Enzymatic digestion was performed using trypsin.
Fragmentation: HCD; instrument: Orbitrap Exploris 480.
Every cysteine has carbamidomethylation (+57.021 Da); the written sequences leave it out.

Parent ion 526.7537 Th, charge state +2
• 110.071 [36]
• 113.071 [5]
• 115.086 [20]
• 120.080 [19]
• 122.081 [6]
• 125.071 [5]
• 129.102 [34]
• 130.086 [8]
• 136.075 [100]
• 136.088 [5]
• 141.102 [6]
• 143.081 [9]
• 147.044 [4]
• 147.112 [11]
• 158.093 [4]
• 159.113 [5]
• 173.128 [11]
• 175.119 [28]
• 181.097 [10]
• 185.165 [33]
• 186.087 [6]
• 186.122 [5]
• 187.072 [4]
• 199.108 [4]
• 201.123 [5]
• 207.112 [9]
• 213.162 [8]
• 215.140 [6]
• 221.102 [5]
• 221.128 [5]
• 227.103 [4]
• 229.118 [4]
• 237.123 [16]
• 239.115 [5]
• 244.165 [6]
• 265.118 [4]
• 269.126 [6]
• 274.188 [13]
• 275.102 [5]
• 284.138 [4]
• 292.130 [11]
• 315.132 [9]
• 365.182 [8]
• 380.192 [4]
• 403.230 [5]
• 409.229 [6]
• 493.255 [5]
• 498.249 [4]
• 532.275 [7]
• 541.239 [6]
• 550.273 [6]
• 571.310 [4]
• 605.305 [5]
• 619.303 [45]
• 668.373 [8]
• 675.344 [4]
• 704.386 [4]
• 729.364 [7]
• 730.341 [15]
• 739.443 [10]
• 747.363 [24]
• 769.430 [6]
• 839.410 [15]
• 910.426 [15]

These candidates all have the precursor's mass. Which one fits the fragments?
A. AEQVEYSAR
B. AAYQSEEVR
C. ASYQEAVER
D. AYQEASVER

B, namely AAYQSEEVR.

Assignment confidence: almost certain, 99%
Fragment annotation:
ion	m/z
Imm-Y	136.075
y5	619.303
y1	175.119
y6	747.363
a2	115.086
y6-NH3	730.341
y7	910.426
y2	274.188
int(YQ)	292.130
b2	143.081
y6-H2O^2+	365.182
y4	532.275
y3	403.230
int(EV-CO)	201.123
b2-H2O	125.071
y1-NH3	158.093
int(EV)	229.118